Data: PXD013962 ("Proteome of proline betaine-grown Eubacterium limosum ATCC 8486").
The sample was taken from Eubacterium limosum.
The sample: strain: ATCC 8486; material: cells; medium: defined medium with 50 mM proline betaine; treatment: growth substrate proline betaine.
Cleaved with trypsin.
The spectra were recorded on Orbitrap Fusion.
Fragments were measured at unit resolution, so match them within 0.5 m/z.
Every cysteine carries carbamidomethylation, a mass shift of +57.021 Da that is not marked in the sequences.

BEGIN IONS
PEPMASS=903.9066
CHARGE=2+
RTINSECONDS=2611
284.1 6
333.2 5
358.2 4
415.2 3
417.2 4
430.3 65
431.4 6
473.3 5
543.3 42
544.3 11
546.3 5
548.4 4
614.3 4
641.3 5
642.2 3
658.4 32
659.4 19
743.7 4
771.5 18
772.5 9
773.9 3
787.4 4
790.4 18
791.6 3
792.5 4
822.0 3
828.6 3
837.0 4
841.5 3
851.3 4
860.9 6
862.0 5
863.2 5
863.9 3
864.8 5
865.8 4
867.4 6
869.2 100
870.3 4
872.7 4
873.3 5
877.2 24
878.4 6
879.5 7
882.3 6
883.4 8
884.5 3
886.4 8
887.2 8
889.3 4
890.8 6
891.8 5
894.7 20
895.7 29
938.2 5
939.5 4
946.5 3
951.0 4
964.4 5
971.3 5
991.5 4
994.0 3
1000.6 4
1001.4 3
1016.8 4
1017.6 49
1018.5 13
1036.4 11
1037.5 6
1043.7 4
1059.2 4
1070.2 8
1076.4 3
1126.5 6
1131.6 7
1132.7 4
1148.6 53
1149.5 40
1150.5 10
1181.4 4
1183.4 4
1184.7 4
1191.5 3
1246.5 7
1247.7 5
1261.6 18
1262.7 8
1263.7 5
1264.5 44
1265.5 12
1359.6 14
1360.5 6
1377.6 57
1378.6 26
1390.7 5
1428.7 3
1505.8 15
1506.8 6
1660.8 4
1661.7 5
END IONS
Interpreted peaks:
y2 +WK 333.2
y3 +P 430.3
y4 +L 543.3
y5 +D 658.4
y6 +L 771.5
y8 +DM 1017.6
y9 +M 1148.6
y10 +L 1261.6
y11 +E 1390.7
y12 +D 1505.8
b3 +WDD 417.2
b4 +E 546.3
b5 +L 659.4
b6 +M 790.4
b8 +DM 1036.4
b10 +LD 1264.5
b11 +L 1377.6
b13 +PW 1660.8
y8-NH3 1000.6
b2-H2O 284.1
b5-H2O 641.3
b10-H2O 1246.5
b11-H2O 1359.6
prec-H2O²⁺ 894.7
y3 iso1 431.4
y4 iso1 544.3
y6 iso1 772.5
b6 iso1 791.6
y8 iso1 1018.5
b8 iso1 1037.5
b10-H2O iso1 1247.7
y10 iso1 1262.7
b10 iso1 1265.5
b11-H2O iso1 1360.5
b11 iso1 1378.6
y12 iso1 1506.8
Possible identities:
1. WDDELMDMLDLPWK [very high]
Modified residues: none; Formula: C82H119N17O25S2; Monoisotopic mass: 1805.8004 Da; Precursor error: -1.0 ppm; Cleavages seen: 11 of 13; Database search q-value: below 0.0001; Neutral mass: 1805.799 Da; Order taken from the database: W1-D2, D7-M8